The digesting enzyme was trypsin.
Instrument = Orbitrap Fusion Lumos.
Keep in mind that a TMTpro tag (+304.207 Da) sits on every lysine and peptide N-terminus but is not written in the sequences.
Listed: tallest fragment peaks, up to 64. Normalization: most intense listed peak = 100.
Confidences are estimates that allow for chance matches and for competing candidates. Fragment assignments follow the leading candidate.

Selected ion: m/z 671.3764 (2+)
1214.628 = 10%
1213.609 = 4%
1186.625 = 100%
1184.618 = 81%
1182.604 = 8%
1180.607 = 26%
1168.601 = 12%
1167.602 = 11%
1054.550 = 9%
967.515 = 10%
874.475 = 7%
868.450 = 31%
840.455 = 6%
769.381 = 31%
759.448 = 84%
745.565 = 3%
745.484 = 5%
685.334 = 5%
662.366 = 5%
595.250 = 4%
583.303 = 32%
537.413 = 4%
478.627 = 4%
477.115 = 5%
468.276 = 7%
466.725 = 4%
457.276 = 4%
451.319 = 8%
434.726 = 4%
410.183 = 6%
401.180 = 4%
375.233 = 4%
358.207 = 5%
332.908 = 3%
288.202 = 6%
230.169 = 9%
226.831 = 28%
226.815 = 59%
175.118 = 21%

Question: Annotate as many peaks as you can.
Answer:
175.118,y1 +R
288.202,y2 +L
375.233,y3 +S
759.448,y6 +WVV
874.475,y7 +D
468.276,b1 +Y
583.303,b2 +D
769.381,b3 +W
868.450,b4 +V
967.515,b5 +V
1054.550,b6 +S
358.207,y3-NH3
457.276,y4-NH3
840.455,a4
662.366,parent-H2O++
401.180,int(DWV)

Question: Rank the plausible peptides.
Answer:
#1 YDWVVSLR (0.99)

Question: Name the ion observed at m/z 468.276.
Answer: m/z 468.276 is assigned as b1, that is, the first residue (Y), charge 1+.

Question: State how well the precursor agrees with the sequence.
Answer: Calc. m/z 671.3779, error -2.3 ppm.

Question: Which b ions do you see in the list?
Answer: b1, b2, b3, b4, b5 and b6.

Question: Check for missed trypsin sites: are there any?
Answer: It has none.